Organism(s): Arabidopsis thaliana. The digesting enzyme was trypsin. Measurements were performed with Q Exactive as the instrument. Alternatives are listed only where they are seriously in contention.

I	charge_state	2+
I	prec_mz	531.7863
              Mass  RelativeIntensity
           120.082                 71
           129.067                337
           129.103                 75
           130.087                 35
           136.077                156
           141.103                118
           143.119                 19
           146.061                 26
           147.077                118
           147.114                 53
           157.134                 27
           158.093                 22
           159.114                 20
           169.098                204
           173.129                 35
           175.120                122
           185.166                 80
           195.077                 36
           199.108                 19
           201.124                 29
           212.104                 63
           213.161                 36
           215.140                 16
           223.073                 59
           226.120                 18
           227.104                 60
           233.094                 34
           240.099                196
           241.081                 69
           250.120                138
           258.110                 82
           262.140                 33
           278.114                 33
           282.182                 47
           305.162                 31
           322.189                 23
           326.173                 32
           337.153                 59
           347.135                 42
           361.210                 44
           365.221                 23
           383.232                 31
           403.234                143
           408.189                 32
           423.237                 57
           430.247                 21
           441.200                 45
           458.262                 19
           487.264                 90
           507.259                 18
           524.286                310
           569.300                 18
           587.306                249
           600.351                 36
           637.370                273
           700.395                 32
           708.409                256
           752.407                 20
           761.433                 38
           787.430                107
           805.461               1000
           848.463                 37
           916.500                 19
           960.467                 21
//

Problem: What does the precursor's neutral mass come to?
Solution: 1061.558 Da, calculated as (m/z − 1.00728) × 2.

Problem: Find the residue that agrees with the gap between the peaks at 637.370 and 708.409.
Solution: Spacing 71.039 -> alanine (A), residue mass 71.037.

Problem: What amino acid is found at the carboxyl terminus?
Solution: The residue is arginine (R).

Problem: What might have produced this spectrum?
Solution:
1) EQPAITTFR (99%)

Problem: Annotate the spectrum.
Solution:
805.461	y7
524.286	y4
637.370	y5
708.409	y6
169.098	int(PA)
240.099	b2-H2O
403.234	y7++
175.120	y1
141.103	int(PA-CO)
258.110	b2
120.082	immonium F
241.081	b2-NH3
337.153	b3-H2O
423.237	y3
282.182	int(PAI)
408.189	b4-H2O
383.232	int(PAIT)
305.162	y2-NH3
322.189	y2
158.093	y1-NH3
458.262	y8-H2O++
916.500	y8-NH3
226.120	int(QP)
507.259	y4-NH3
215.140	int(IT)

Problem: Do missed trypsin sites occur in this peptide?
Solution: No, none.

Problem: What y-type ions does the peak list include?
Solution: y1, y2, y3, y4, y5, y6 and y7.

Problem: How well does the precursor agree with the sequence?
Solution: +7.0 ppm, based on a calculated m/z of 531.7826.

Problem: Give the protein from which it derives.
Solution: Flavonol synthase/flavanone 3-hydroxylase (FLS1, Q96330), residues 29 to 37 (not unique: other genes encoding it, 1).